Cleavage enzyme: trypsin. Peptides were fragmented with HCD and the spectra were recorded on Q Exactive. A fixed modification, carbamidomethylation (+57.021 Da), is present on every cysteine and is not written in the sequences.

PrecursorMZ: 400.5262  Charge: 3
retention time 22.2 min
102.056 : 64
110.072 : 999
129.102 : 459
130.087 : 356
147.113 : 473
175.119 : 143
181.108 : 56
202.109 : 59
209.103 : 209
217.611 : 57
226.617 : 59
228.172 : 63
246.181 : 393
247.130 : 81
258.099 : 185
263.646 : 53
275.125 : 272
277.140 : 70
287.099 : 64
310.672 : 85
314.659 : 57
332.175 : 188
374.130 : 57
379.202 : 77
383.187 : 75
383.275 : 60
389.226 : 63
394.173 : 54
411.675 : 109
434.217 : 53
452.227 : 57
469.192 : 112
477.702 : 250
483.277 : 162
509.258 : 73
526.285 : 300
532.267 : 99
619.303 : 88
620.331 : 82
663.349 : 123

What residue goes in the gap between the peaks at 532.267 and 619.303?
They sit 87.036 apart, and that matches serine (S) (residue mass 87.032).

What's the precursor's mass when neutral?
Neutral mass: 1198.557 Da; formula: (m/z − 1.00728) × 3.

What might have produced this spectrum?
HAKDESGNDVK (0.99)

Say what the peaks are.
147.113 (y(1) +K) | 246.181 (y(2) +V) | 181.108 (y(3)++ +D) | 532.267 (y(5) +GN) | 619.303 (y(6) +S) | 209.103 (b(2) +HA) | 452.227 (b(4) +KD) | 226.617 (b(4)++) | 477.702 (b(9)++) | 129.102 (y(1)-H2O) | 130.087 (y(1)-NH3) | 228.172 (y(2)-H2O) | 434.217 (b(4)-H2O) | 217.611 (b(4)-H2O++) | 411.675 (b(8)-NH3++) | 469.192 (b(9)-NH3++) | 287.099 (int(GND)) | 374.130 (int(SGND)) | 102.056 (immonium E) | 110.072 (immonium H)

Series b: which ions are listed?
b2, b4 and b9.

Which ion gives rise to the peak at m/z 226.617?
m/z 226.617: b(4)++, the first 4 residues (HAKD), charge 2+.

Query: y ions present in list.
y1, y2, y3, y5 and y6.